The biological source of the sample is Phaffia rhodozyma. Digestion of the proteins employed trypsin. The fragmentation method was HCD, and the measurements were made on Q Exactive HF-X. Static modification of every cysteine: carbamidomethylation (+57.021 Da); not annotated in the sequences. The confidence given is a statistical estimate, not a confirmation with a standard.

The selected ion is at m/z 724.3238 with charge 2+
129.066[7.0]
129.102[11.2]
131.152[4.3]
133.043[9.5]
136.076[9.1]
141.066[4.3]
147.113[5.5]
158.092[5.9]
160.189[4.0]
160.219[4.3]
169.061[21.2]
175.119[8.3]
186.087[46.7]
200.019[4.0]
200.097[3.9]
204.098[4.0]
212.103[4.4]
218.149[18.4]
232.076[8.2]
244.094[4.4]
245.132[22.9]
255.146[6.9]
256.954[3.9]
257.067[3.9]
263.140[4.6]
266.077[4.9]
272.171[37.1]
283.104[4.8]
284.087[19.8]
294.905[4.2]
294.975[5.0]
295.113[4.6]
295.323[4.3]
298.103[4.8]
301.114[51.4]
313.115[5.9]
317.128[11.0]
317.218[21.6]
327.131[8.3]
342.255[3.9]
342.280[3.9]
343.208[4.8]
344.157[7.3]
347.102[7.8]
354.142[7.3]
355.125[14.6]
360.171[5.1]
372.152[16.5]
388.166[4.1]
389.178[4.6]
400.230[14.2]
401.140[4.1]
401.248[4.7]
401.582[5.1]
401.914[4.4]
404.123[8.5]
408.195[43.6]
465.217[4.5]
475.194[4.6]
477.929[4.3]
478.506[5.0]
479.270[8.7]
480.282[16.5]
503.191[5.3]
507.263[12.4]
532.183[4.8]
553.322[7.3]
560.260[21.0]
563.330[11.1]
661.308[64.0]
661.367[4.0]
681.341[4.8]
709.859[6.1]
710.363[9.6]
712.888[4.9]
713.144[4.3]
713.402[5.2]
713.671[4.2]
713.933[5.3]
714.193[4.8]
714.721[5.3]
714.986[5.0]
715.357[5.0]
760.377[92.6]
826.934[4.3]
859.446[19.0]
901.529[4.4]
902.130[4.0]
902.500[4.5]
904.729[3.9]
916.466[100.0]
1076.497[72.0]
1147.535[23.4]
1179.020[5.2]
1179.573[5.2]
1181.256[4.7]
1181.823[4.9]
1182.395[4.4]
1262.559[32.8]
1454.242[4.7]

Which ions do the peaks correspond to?
129.066 → int GA
133.043 → Imm-C(cam)
158.092 → a2
169.061 → b2-NH3
175.119 → y1
186.087 → b2
232.076 → int AC
244.094 → int QD
255.146 → y2-NH3
272.171 → y2
283.104 → b3-H2O
284.087 → b3-NH3
301.114 → b3
317.128 → int CGV
343.208 → y3
344.157 → a4
347.102 → int DAC
354.142 → b4-H2O
355.125 → b4-NH3
372.152 → b4
388.166 → int ACGV
400.230 → y4
404.123 → int DACG
532.183 → b5
560.260 → y5
661.308 → y6
760.377 → y7
859.446 → y8
916.466 → y9
1076.497 → y10
1147.535 → y11
1262.559 → y12

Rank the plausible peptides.
GQDACGVVTCGAPR
How sure: 0.99

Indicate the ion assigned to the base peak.
Peak at m/z 916.466, assigned y9: the last 9 residues (GVVTCGAPR), charge 1+.

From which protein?
Glutamate--tRNA ligase, mitochondrial (A0A0F7SPN7), residues 565 to 578.